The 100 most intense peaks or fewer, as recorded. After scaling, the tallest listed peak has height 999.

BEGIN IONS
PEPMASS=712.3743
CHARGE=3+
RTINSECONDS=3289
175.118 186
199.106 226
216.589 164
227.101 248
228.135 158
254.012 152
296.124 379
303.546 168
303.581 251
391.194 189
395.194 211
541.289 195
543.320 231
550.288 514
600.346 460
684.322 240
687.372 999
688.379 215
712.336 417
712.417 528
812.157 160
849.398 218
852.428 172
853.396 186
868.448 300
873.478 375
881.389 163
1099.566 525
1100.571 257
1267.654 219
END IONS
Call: LAPGTAASAGAPAPESVSGPLGTR
Confidence: fairly confident
Mods: none
Elemental formula: C91H151N27O32
Calculated monoisotopic mass: 2134.1018 Da
Intensity explained: 57%
Cleavages seen: 7 of 23
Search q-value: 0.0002
Neutral mass: 2134.101 Da
Ion assignments:
- 175.118: y1
- 199.106: internal PE-CO
- 227.101: internal PE
- 541.289: y11-H2O++
- 543.320: y5
- 550.288: y11++
- 600.346: y6
- 687.372: y7
- 688.379: y7 M+1
- 868.448: b11
- 873.478: y9
- 1099.566: y11
- 1100.571: y11 M+1
- 1267.654: y13

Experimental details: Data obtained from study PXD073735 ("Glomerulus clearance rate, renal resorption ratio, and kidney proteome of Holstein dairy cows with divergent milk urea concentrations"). Source organism: Bos taurus. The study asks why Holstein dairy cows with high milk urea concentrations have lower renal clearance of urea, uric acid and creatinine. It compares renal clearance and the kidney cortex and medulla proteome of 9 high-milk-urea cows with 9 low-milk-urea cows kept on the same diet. The sample: strain: German Holstein; material: kidney cortex and medulla; medium: total mixed ration, 15% crude protein. Proteolysis was carried out with trypsin. Source instrument: Q Exactive HF.